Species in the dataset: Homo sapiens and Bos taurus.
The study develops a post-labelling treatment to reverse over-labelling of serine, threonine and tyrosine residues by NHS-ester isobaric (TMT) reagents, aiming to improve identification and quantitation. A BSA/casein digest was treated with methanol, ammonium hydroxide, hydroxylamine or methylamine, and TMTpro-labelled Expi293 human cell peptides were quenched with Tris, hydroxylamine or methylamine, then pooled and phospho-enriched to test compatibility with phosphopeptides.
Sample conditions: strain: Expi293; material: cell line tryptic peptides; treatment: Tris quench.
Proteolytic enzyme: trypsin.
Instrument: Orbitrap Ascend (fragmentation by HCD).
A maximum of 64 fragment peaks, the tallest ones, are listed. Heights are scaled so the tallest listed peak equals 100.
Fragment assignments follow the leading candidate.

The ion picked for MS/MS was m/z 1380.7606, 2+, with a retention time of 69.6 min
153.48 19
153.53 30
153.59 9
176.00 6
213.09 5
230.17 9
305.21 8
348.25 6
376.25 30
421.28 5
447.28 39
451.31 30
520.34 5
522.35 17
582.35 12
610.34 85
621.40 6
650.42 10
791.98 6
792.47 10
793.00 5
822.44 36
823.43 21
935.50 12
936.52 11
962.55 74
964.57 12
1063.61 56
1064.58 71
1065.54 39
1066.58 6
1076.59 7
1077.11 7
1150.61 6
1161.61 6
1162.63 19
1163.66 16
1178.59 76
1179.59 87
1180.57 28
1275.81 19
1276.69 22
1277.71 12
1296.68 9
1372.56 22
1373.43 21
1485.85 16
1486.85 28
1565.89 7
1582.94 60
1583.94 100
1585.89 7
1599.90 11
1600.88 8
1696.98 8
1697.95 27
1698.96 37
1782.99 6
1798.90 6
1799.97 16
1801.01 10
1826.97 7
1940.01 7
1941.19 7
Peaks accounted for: 451.31 [y1 +K[TMTpro]], 522.35 [y2 +A], 650.42 [y3 +Q], 962.55 [y6 +PSQ], 1063.61 [y7 +T], 1485.85 [y11], 1582.94 [y12 +P], 791.98 [y12++], 1696.98 [y13 +N], 376.25 [b1 +[TMTpro]-A], 447.28 [b2 +A], 610.34 [b3 +Y], 822.44 [b5 +PD], 935.50 [b6 +L], 1064.58 [b7 +E], 1178.59 [b8 +N], 1697.95 [b13], 1565.89 [y12-NH3], 348.25 [a1], 582.35 [a3], 213.09 [PD internal], 421.28 [PPLL internal], 305.21 [tag ion], 1179.59 [b8 iso1], 1486.85 [y11 iso1], 1583.94 [y12 iso1], 1698.96 [b13 iso1]
Putative peptide: [TMTpro]-AAYPDLENPPLLVTPSQQAK[TMTpro]
Probability correct: 0.99
Modified residues: a TMTpro tag on the N-terminus and a TMTpro tag on K20
Calculated mass: 2759.5355 Da
Backbone bonds with an ion: 13 of 19
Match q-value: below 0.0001
Organism: Homo sapiens
Measured neutral mass: 2759.507 Da
Residues whose order the peaks leave open: P4-D5, P10-V13, P15-Q17